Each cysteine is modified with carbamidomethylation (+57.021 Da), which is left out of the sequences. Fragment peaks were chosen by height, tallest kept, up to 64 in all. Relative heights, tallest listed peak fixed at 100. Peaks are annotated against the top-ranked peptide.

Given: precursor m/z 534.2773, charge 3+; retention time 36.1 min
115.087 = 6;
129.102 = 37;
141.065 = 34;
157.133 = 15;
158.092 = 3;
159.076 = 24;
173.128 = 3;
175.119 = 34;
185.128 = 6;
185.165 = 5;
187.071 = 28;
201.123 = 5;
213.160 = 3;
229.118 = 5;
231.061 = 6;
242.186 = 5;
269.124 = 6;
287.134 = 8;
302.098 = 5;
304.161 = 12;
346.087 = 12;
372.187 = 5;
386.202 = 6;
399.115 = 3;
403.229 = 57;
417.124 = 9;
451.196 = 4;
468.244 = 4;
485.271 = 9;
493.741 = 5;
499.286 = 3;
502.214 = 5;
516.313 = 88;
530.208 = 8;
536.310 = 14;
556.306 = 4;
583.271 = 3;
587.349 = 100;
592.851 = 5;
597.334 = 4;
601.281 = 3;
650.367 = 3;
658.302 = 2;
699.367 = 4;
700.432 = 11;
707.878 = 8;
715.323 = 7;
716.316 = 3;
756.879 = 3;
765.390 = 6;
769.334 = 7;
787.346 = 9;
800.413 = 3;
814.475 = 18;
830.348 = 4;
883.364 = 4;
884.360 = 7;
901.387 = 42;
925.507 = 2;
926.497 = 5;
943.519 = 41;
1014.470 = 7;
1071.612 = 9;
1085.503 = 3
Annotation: y_1 +R 175.119; y_2 +E 304.161; y_3 +V 403.229; y_4 +I 516.313; y_5 +A 587.349; y_6 +I 700.432; y_7 +N 814.475; y_8 +E 943.519; y_9 +K 1071.612; y_9^2 536.310; y_10^2 +L 592.851; y_11^2 +D 650.367; y_12^2 +D 707.878; y_13^2 +N(+0.98) 765.390; b_2 +AN(+0.98) 187.071; b_3 +D 302.098; b_4 +D 417.124; b_5 +L 530.208; b_6 +K 658.302; b_7 +E 787.346; b_8 +N 901.387; b_8^2 451.196; b_9 +I 1014.470; b_10 +A 1085.503; y_1-NH3 158.092; y_2-NH3 287.134; y_3-NH3 386.202; y_4-NH3 499.286; y_8-H2O 925.507; y_8-NH3 926.497; y_12-NH3^2 699.367; y_13-NH3^2 756.879; b_4-H2O 399.115; b_7-H2O 769.334; b_8-NH3 884.360; a_2 159.076; a_5 502.214; int. IA-CO 157.133; int. IA 185.128; int. IV-CO 185.165; int. DL-CO 201.123; int. IV 213.160; int. DL 229.118; int. N(+0.98)D 231.061; int. LK 242.186; int. N(+0.98)DD 346.087; int. KEN 372.187; int. LKEN 485.271
Candidate peptides:
1. AN(+0.98)DDLKENIAIVER (very strong, 99%)
PTMs: deamidation on N2
Precursor mass error: -0.2 ppm
Intensity explained: 84%
Bonds covered: 13 of 13
Neutral mass: 1599.810 Da

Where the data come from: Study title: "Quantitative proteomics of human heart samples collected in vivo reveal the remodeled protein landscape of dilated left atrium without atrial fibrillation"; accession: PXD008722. Organism: Homo sapiens. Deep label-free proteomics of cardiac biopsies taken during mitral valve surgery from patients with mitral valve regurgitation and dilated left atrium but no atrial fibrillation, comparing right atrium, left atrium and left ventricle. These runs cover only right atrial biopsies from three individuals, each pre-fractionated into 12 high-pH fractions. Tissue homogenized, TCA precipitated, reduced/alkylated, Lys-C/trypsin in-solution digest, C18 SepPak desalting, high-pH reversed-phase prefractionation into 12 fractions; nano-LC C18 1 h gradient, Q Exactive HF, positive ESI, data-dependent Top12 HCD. Proteolytic enzyme: trypsin. Fragmented by HCD.